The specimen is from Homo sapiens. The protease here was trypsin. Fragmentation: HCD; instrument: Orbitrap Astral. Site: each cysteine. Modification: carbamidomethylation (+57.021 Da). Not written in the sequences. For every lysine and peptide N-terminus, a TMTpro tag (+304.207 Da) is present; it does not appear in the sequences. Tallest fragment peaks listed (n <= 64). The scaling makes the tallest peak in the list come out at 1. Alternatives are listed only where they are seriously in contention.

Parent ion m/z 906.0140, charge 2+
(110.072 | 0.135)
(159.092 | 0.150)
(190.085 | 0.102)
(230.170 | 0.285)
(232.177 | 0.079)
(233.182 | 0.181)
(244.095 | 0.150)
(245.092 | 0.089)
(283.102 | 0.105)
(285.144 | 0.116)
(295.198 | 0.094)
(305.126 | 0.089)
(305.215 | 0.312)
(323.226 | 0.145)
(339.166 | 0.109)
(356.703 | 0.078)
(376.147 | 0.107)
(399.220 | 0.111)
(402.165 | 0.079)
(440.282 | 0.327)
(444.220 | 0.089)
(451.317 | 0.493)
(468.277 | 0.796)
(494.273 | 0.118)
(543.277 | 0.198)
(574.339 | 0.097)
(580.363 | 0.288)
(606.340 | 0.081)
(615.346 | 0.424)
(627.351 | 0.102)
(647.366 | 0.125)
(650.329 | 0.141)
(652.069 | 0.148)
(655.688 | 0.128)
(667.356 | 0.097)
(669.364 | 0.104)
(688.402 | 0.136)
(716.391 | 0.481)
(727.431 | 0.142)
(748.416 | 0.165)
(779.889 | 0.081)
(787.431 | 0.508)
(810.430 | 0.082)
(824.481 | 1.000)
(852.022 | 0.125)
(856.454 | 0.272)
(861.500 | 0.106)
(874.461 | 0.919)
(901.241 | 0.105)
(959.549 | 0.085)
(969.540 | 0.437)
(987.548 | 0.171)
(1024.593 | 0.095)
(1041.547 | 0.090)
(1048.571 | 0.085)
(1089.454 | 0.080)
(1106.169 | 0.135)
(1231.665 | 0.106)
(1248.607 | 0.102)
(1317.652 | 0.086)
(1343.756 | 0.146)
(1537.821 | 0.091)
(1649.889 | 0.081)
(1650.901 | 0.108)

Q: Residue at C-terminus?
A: K (lysine).

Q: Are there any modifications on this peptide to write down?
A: Modifications to report: none.

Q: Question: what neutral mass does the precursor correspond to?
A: 1810.013 Da, found by subtracting 1.00728 from the m/z and multiplying the difference by 2.

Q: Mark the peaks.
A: 451.317: y1, 580.363: y2, 727.431: y3, 824.481: y4, 1024.593: y6, 1343.756: y9, 468.277: b1, 615.346: b2, 716.391: b3, 787.431: b4, 874.461: b5, 987.548: b6, 1231.665: b8, 856.454: b5-H2O, 969.540: b6-H2O, 440.282: a1, 688.402: a3, 959.549: a6, 305.215: cleaved tag

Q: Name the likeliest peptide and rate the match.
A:
  YFTASLPFEK | 99%

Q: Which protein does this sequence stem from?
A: Integrin alpha-X (ITGAX, P20702), residues 760 to 769.

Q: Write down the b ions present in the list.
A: b1, b2, b3, b4, b5, b6 and b8.